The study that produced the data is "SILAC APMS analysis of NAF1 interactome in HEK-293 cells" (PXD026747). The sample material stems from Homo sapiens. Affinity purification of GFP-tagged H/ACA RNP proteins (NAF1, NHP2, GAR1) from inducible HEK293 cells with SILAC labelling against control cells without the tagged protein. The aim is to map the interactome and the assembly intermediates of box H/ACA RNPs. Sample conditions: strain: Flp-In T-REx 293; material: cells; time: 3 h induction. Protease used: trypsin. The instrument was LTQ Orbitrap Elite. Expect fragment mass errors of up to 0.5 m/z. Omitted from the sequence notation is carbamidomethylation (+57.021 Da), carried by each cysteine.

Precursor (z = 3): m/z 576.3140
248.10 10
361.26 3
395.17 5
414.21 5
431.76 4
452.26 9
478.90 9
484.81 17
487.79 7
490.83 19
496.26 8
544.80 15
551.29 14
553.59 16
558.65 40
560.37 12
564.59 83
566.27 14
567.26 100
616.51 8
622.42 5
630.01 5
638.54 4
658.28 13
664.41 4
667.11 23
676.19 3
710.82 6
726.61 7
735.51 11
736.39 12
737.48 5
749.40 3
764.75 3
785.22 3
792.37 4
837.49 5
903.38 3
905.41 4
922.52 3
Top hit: ASVHTLSGHTNAVATVR(+6.02)
Confidence: very strong
Alternative assignments: none
Mods: a heavy SILAC label on R17; Chemical formula: C66[13C]6H121N25O24; Theoretical neutral mass: 1725.9218 Da; Precursor mass error: -0.9 ppm; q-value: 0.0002; Protein match: Pleiotropic regulator 1 (PLRG1, O43660); Residues: 321-337; Observed mass: 1725.920 Da
Peak labels:
m/z 395.17: b4+
m/z 452.26: y4+
m/z 478.90: y9-H2O++
m/z 490.83: y14+++
m/z 551.29: y5+
m/z 553.59: b11++
m/z 616.51: y12++
m/z 622.42: y6+
m/z 638.54: b13++
m/z 667.11: y13++
m/z 735.51: y14++
m/z 736.39: y7+
m/z 737.48: y7+ isotope
m/z 785.22: y15++
m/z 837.49: y8+